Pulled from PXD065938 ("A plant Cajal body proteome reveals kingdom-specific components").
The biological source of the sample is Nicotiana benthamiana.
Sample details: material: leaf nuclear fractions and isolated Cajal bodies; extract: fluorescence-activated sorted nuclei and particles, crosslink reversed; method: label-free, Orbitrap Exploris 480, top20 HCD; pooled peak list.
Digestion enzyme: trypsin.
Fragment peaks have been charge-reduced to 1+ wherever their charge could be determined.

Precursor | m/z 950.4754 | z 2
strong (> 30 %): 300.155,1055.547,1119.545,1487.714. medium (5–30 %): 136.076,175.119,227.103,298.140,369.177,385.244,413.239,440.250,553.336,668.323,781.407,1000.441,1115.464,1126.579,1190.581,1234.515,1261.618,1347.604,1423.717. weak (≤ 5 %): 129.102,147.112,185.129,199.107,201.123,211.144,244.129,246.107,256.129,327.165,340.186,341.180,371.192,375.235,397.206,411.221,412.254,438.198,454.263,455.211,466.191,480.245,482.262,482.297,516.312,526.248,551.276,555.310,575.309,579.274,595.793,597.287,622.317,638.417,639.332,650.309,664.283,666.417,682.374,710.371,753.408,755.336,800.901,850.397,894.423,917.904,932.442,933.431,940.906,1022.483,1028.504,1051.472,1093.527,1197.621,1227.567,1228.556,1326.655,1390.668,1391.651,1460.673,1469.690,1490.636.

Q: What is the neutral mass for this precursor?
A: The value is 1898.936 Da, the product of (m/z − 1.00728) and 2.

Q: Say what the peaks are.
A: 175.119 (y1 +R) | 375.235 (y3 +SI) | 575.309 (y5 +AE) | 1022.483 (y9) | 1119.545 (y10 +P) | 1190.581 (y11 +A) | 595.793 (y11++) | 1261.618 (y12 +A) | 1390.668 (y13 +E) | 1487.714 (y14 +P) | 800.901 (y15++ +L) | 185.129 (b2 +LA) | 300.155 (b3 +D) | 413.239 (b4 +L) | 639.332 (b6 +PE) | 710.371 (b7 +A) | 781.407 (b8 +A) | 1055.547 (y10-CH4SO) | 551.276 (y10-H2O++) | 1126.579 (y11-CH4SO) | 1197.621 (y12-CH4SO) | 1326.655 (y13-CH4SO) | 1423.717 (y14-CH4SO) | 1469.690 (y14-H2O) | 385.244 (a4) | 682.374 (a7) | 753.408 (a8) | 199.107 (internal-PE-CO) | 201.123 (internal-SI) | 211.144 (internal-LP) | 227.103 (internal-PE) | 298.140 (internal-PEA) | 340.186 (internal-LPE) | 341.180 (internal-APAT) | 369.177 (internal-PEAA) | 397.206 (internal-ADLP) | 411.221 (internal-LPEA) | 455.211 (internal-DLPE)

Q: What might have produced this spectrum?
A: LADLPEAAPATQM(+15.99)AESIR (prob. 99%)

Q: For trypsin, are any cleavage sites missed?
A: No.

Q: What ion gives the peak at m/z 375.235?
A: m/z 375.235 represents y3, namely the last 3 residues (SIR), charge 1+.